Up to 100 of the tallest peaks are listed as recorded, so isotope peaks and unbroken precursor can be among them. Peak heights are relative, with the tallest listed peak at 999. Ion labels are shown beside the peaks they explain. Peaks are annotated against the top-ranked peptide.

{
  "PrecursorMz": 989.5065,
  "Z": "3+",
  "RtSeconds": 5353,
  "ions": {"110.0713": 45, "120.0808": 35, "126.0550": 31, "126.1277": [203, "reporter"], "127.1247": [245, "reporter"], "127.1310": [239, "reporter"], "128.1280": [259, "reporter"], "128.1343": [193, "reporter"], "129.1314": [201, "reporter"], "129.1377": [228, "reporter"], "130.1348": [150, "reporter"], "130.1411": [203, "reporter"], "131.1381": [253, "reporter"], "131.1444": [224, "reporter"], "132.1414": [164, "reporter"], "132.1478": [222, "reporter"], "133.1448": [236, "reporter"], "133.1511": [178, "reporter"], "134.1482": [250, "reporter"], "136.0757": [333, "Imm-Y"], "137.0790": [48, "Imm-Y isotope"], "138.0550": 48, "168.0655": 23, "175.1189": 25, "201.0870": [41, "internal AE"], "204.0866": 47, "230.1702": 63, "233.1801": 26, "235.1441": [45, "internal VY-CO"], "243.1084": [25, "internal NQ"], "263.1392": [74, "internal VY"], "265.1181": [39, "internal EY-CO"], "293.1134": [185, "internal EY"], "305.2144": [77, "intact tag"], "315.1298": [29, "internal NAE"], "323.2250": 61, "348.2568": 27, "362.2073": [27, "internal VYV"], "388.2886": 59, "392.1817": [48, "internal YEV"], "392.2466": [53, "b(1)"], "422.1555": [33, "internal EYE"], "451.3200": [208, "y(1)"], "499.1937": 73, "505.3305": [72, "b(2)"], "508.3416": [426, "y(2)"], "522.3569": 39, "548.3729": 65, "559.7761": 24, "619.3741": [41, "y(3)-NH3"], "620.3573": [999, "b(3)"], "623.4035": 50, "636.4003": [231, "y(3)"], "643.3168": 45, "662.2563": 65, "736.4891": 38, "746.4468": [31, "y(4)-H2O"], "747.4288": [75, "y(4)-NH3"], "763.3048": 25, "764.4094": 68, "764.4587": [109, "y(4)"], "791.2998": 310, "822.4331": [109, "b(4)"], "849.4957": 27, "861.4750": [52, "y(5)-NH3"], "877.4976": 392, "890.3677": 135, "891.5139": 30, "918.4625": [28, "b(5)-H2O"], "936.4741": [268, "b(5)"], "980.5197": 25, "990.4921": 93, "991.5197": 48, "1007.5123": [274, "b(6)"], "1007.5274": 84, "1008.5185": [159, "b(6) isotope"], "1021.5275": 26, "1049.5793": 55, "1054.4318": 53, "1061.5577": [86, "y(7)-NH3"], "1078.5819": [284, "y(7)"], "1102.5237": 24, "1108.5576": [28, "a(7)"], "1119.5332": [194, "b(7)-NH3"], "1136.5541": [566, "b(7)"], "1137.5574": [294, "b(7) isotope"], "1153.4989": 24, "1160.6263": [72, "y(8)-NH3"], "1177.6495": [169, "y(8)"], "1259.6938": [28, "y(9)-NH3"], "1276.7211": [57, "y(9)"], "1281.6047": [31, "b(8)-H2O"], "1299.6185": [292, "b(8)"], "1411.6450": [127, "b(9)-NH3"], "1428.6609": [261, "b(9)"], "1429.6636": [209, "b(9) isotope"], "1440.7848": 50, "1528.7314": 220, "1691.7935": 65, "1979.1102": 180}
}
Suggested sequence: [TMTpro]-SLDW[Oxidation]NAEYEVYVVAENQQGK[TMTpro]
Confidence in the match: good
Molecular formula: C120[13C]14H202N28[15N]4O43
Calculated mass: 2965.4955 Da
Share of listed intensity explained: 78%
Backbone bonds with an ion: 16 of 19
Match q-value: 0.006
Measured neutral mass: 2965.498 Da
Order not shown by the fragments: V10-Y11, A14-N16

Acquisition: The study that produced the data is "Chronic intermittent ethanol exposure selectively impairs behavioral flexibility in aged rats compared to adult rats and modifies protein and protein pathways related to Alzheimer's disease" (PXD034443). The sample material stems from Rattus norvegicus. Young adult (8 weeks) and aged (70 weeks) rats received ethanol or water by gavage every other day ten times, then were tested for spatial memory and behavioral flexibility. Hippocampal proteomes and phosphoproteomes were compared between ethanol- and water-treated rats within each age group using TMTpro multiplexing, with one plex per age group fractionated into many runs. Experimental condition: material: hippocampus; time: young adult (8 weeks old at start); tmt mix: ethanol gavage and water gavage rats; fraction: 21. Peptides were generated by digestion with trypsin. Instrument of acquisition: Q Exactive HF.